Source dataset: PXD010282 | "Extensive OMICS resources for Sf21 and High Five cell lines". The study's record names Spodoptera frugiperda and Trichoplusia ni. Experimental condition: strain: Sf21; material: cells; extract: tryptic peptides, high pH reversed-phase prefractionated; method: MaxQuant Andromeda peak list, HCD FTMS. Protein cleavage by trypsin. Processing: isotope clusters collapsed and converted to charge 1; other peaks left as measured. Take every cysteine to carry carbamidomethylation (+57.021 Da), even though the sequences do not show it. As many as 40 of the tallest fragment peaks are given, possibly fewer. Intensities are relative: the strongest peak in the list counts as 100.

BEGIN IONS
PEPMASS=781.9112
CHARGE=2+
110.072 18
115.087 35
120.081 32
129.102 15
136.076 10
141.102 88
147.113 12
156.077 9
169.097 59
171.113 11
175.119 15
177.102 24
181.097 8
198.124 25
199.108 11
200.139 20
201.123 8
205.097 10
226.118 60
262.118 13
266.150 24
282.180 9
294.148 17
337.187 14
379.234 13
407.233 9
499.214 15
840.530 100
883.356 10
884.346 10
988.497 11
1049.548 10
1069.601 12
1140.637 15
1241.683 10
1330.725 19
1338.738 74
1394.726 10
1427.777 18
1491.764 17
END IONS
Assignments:
y1 +K 147.113
y2 +M[+15.9949] 294.148
y3 +I 407.233
y12 1394.726
y13 +P 1491.764
b2 +AP 169.097
b3 +P 266.150
b4 +A 337.187
y1-H2O 129.102
y9-CH4SO 1049.548
y12-CH4SO 1330.725
y13-CH4SO 1427.777
a2 141.102
PAL internal 282.180
PPAL internal 379.234
Imm-Y 136.076
Leading candidate: APPALTAEYLEIM[+15.9949]K
How sure: 0.99
PTMs: oxidation on M13
Cleavages seen: 7 of 13
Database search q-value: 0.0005